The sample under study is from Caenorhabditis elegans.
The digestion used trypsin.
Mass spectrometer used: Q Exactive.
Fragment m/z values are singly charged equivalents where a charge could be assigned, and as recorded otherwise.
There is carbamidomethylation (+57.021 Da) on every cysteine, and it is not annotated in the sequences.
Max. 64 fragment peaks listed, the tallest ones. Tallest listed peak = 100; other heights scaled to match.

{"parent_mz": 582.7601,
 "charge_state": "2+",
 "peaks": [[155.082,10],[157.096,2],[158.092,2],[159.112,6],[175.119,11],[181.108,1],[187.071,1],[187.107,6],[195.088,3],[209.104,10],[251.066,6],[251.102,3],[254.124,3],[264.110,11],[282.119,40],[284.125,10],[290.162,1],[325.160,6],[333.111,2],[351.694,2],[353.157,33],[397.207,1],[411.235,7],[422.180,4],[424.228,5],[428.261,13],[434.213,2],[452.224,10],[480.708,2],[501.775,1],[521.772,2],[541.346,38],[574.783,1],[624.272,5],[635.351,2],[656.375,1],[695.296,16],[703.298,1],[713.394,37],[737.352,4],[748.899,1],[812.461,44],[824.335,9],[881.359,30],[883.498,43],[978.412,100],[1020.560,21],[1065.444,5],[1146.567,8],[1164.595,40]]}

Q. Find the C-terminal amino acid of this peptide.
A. It is arginine (R).

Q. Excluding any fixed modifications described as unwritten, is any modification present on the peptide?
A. Modifications to report: none.

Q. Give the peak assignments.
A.
  175.12 y_1
  422.18 y_3
  695.30 y_5
  824.34 y_6
  881.36 y_7
  978.41 y_8
  1065.44 y_9
  187.11 b_2
  158.09 y_1-NH3
  480.71 y_8-H2O++
  159.11 a_2
  284.13 int. PGE
  397.21 int. PGEL

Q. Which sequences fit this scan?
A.
- VSPGELCSCR: 99%

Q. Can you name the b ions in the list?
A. b2.